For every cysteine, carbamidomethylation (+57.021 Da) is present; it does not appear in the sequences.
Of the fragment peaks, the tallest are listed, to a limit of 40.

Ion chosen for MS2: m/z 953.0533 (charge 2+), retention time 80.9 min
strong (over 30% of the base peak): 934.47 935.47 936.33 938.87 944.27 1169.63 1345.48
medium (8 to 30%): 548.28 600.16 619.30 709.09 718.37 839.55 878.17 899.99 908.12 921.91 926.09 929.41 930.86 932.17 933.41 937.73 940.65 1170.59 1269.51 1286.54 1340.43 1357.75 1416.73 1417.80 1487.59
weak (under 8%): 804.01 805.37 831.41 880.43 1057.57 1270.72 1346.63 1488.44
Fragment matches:
b6 709.09
b12 1345.48
b7-NH3 805.37
prec-H2O++ 944.27
b12 isotope 1346.63
Rank 1: M(ox)VLTTM(ox)IPTVLLTKRR, 60% or other, 40%

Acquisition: Species sampled: Saccharomyces cerevisiae. Conditions of this sample: run type: fraction series; material: mother cells; time: one synchronized cell cycle from virgin G1 cells; fraction: 24. Protease: trypsin. The mass spectrometer used for acquisition was LTQ Orbitrap. Fragments were measured at unit resolution, so match them within 0.5 m/z.